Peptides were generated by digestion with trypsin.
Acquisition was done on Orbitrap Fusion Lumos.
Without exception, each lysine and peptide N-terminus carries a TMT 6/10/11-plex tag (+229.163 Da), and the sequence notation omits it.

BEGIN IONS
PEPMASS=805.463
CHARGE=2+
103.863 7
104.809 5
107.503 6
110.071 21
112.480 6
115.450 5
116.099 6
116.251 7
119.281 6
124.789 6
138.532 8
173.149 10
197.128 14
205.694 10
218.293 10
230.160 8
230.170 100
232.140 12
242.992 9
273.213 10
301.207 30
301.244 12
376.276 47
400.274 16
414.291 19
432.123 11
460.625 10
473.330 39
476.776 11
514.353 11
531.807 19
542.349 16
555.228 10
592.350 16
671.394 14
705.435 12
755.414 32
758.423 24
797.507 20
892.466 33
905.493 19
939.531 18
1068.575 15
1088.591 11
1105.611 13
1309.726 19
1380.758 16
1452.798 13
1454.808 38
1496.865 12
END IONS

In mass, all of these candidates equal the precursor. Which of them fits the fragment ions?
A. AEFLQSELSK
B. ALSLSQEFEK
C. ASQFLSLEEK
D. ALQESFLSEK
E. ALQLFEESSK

Candidate D: ALQESFLSEK.

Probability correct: 99%
Interpreted peaks: 230.170 is intact tag, 273.213 is a1, 301.207 is b1, 376.276 is y1, 414.291 is b2, 514.353 is a3, 542.349 is b3, 592.350 is y3, 671.394 is b4, 705.435 is y4, 758.423 is b5, 905.493 is b6, 939.531 is y6, 1068.575 is y7, 1088.591 is b8-NH3, 1105.611 is b8, 1309.726 is y9